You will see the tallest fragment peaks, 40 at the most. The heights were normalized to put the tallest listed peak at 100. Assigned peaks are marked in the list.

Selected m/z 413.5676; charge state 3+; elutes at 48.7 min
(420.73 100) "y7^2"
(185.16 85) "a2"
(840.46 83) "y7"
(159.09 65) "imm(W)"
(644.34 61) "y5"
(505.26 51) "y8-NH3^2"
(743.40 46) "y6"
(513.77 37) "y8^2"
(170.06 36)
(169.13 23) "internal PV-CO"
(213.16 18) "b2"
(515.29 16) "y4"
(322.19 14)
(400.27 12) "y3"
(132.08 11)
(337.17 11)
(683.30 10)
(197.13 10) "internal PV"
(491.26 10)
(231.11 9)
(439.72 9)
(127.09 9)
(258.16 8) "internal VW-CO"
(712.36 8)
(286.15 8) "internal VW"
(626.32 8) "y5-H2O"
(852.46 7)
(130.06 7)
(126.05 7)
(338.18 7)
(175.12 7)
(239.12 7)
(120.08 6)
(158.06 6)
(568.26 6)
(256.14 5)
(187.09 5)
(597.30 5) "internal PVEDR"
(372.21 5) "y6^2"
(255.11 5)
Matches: {"LVWPVEDRPK": 0.99}
Explained intensity: 76%
Protein match: DNA-directed RNA polymerase subunit (FGENESH: predicted gene_5.196, A0A0K3CE40)
Position in protein: 183-192
Taxon: Rhodotorula toruloides

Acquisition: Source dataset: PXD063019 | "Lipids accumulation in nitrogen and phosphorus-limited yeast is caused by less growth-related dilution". Species in the dataset: Yarrowia lipolytica and Rhodotorula toruloides. The sample: strain: IFO0880; material: cells; method: label-free data-dependent acquisition, Orbitrap Fusion Lumos. Digestion: trypsin. Peptides were fragmented with HCD.